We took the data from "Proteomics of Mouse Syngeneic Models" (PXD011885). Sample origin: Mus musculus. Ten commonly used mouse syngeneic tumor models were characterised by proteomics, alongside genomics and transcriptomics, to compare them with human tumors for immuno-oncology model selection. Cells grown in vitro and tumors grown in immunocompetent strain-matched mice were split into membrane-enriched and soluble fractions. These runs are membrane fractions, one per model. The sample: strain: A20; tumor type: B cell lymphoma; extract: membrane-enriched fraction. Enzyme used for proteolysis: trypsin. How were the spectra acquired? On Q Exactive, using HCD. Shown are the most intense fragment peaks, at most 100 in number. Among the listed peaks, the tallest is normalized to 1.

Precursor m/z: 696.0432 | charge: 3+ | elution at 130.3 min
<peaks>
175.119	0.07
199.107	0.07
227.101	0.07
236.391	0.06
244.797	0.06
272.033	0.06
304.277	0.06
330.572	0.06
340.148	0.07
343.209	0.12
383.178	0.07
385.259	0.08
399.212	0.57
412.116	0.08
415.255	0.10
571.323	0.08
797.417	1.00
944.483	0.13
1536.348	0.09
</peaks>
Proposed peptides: {"TSLILSLVGEEFPEEVPAR": "90%"}
Mods: none
Elemental formula: C94H152N22O31
Calculated monoisotopic mass: 2085.0994 Da
Intensity explained: 76%
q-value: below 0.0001
Protein: Mitochondrial Rho GTPase 2 (Rhot2, Q8JZN7)
Protein's organism: Mus musculus
Precursor neutral mass: 2085.108 Da
Order taken from the database: T1-I4, L5-E11, P13-E14, E15-V16, P17-A18
Peak annotations:
797.417: y7
399.212: y7^2
944.483: y8
343.209: y3
415.255: b4
571.323: y5
175.119: y1
199.107: internal-PE-CO
227.101: internal-PE